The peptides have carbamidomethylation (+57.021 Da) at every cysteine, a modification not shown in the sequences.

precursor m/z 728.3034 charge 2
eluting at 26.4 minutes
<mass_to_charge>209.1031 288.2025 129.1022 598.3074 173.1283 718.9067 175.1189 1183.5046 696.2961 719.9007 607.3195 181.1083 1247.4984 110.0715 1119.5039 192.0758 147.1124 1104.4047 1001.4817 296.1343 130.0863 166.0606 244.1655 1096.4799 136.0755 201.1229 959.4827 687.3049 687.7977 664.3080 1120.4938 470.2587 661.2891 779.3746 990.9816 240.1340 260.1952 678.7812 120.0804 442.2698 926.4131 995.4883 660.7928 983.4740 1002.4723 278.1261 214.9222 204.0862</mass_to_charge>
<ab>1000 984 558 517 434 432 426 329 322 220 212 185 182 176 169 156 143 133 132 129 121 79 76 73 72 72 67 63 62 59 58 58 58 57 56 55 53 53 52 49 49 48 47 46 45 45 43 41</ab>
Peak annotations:
- 110.0715: immonium H
- 120.0804: immonium F
- 175.1189: y1
- 181.1083: a2
- 209.1031: b2
- 278.1261: b3-H2O
- 288.2025: y2
- 296.1343: b3
- 607.3195: y5
- 779.3746: y7
- 926.4131: y8
- 1104.4047: b11-CH4SO
- 1183.5046: y11-CH4SO
- 1247.4984: y11
Assignment: AHSSM[Oxidation]M[Oxidation]GDGFDIR (firm, 99%)
PTMs: oxidation on M5 and oxidation on M6
Formula: C58H90N18O22S2
Precursor mass error: +0.3 ppm
Share of listed intensity explained: 47%
Cleavages seen: 7 of 12
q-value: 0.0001
Organism: Nasonia vitripennis
Measured neutral mass: 1454.592 Da

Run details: The origin of the sample is Nasonia vitripennis. The peptides result from digestion with trypsin. The instrument in this experiment was Q Exactive HF.